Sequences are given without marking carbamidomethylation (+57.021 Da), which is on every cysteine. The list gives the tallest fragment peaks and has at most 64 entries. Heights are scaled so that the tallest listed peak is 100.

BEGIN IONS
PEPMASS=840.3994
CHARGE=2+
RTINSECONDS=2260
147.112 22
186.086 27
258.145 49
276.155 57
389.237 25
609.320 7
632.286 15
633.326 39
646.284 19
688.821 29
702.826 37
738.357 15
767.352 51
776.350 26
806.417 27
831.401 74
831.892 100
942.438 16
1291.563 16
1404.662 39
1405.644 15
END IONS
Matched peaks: y1 at 147.112, b2 at 186.086, y2-H2O at 258.145, y2 at 276.155, y3 at 389.237, y5 at 609.320, y10^2 at 633.326, b11^2 at 646.284, b12^2 at 702.826, y6 at 738.357, b13^2 at 767.352, parent-H2O^2 at 831.401, parent-NH3^2 at 831.892, b8 at 942.438, b11 at 1291.563, b12 at 1404.662
Top hit: ANNDQKRDEGYIEK (0.99)
Formula: C69H110N22O27
Precursor error: -4.1 ppm
Intensity explained: 84%
Bond coverage: 7 of 13
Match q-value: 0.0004
From protein: Small ribosomal subunit protein uS5 (rpsE, Q88QL8)
Location: 2-15
Taxon: Pseudomonas putida
Neutral mass: 1678.784 Da
Order taken from the database: A1-N2, N3-D4, Q5-D8, G10-Y11

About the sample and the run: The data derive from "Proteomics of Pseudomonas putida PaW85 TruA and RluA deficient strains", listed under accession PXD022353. The sample was prepared from Pseudomonas putida KT2440. Recorded for this sample: strain: PaW85 (KT2440 isogenic); material: whole cells; genotype: rluA deletion; medium: M9 glucose + casamino acids; time: mid-log phase. Digestion: trypsin. Measurements were performed with LTQ Orbitrap XL as the instrument.